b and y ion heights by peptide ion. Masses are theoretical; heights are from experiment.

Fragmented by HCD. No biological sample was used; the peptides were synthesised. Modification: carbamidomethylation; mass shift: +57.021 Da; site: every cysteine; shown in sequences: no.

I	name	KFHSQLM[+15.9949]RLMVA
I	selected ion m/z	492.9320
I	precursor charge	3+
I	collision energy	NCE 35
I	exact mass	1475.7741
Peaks
#1 189.123 ... 0.56 y2
#2 207.118 ... 0.05 b3^2+
#3 250.634 ... 0.12 b4^2+
#4 276.171 ... 0.14 b2
#5 314.664 ... 0.14 b5^2+
#6 371.206 ... 0.10 b6^2+
#7 413.230 ... 0.29 b3
#8 444.723 ... 0.02 b7^2+
#9 500.262 ... 0.08 b4
#10 522.774 ... 0.53 b8^2+
#11 579.316 ... 1.00 b9^2+
#12 589.349 ... 0.08 y5
#13 601.313 ... 0.05 y10^2+
#14 628.320 ... 0.10 b5
#15 644.836 ... 0.90 b10^2+
#16 694.370 ... 0.08 b11^2+
#17 736.384 ... 0.19 y6
#18 741.404 ... 0.02 b6
#19 849.469 ... 0.08 y7
#20 1064.559 ... 0.02 y9

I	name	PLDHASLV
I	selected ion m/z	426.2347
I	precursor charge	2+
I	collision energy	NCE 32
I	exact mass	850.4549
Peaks
#1 118.086 ... 0.55 y1
#2 211.144 ... 0.07 b2
#3 231.170 ... 0.23 y2
#4 232.119 ... 0.32 b4^2+
#5 267.637 ... 0.52 b5^2+
#6 311.153 ... 1.00 b6^2+
#7 318.202 ... 0.01 y3
#8 326.171 ... 0.15 b3
#9 367.695 ... 0.02 b7^2+
#10 463.230 ... 0.57 b4
#11 526.298 ... 0.02 y5
#12 534.267 ... 0.41 b5
#13 621.299 ... 0.83 b6
#14 641.325 ... 0.08 y6
#15 734.383 ... 0.14 b7
#16 754.409 ... 0.08 y7

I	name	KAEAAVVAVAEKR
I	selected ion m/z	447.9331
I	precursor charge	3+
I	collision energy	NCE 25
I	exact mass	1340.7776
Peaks
#1 152.111 ... 0.05 y2^2+
#2 175.119 ... 0.09 y1
#3 200.139 ... 0.05 b2
#4 252.150 ... 0.16 y4^2+
#5 285.666 ... 0.03 b6^2+
#6 301.685 ... 0.31 y5^2+
#7 303.214 ... 0.22 y2
#8 329.182 ... 0.03 b3
#9 335.200 ... 0.16 b7^2+
#10 337.203 ... 0.36 y6^2+
#11 370.719 ... 0.19 b8^2+
#12 386.737 ... 0.23 y7^2+
#13 400.219 ... 0.03 b4
#14 420.253 ... 0.05 b9^2+
#15 432.257 ... 0.25 y3
#16 436.272 ... 0.03 y8^2+
#17 455.771 ... 0.02 b10^2+
#18 471.256 ... 0.27 b5
#19 471.790 ... 0.06 y9^2+
#20 503.294 ... 1.00 y4
#21 507.309 ... 0.12 y10^2+
#22 570.325 ... 1.00 b6
#23 571.830 ... 0.30 y11^2+
#24 602.362 ... 0.72 y5
#25 607.349 ... 0.61 y12^2+
#26 669.393 ... 0.52 b7
#27 673.399 ... 0.88 y6
#28 740.430 ... 0.47 b8
#29 772.468 ... 0.27 y7
#30 839.499 ... 0.06 b9
#31 871.536 ... 0.05 y8
#32 1013.610 ... 0.02 y10
#33 1039.578 ... 0.03 b11

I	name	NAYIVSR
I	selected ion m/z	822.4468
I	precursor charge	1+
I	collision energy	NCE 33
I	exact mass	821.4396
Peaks
#1 175.119 ... 0.38 y1
#2 186.087 ... 0.19 b2
#3 262.151 ... 0.10 y2
#4 349.151 ... 1.00 b3
#5 361.219 ... 0.10 y3
#6 462.235 ... 0.49 b4
#7 561.303 ... 0.07 b5

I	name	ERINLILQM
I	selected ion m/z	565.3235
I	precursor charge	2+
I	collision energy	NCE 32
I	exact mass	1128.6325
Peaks
#1 150.058 ... 0.18 y1
#2 278.117 ... 0.16 y2
#3 286.151 ... 0.01 b2
#4 313.685 ... 0.05 b5^2+
#5 370.227 ... 0.05 b6^2+
#6 391.201 ... 0.06 y3
#7 426.769 ... 0.01 b7^2+
#8 513.278 ... 0.08 b4
#9 626.362 ... 0.61 b5
#10 739.446 ... 1.00 b6
#11 852.530 ... 0.65 b7
#12 980.589 ... 0.23 b8

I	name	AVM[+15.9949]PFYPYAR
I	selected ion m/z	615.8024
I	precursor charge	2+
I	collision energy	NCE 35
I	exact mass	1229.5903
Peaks
#1 171.113 ... 0.34 b2
#2 175.119 ... 0.54 y1
#3 318.148 ... 0.17 b3
#4 457.232 ... 0.08 y7^2+
#5 506.272 ... 0.30 y4
#6 530.750 ... 0.04 y8^2+
#7 669.336 ... 0.16 y5
#8 816.404 ... 0.14 y6
#9 913.457 ... 1.00 y7
#10 1060.492 ... 0.04 y8

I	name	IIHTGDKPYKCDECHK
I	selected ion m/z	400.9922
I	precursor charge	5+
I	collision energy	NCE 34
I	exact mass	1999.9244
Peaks
#1 147.113 ... 0.67 y1
#2 222.605 ... 0.10 y3^2+
#3 284.172 ... 0.37 y2
#4 364.234 ... 0.10 b3
#5 412.843 ... 0.30 y9^3+
#6 424.655 ... 0.14 y6^2+
#7 444.202 ... 0.43 y3
#8 488.702 ... 0.42 y7^2+
#9 512.891 ... 0.13 y12^3+
#10 546.573 ... 0.16 y13^3+
#11 570.234 ... 0.42 y8^2+
#12 573.245 ... 0.37 y4
#13 592.259 ... 0.13 y14^3+
#14 618.760 ... 1.00 y9^2+
#15 682.808 ... 0.08 y10^2+
#16 688.272 ... 0.37 y5
#17 848.303 ... 0.85 y6
#18 976.398 ... 0.47 y7
#19 1139.461 ... 0.16 y8
#20 1236.514 ... 0.19 y9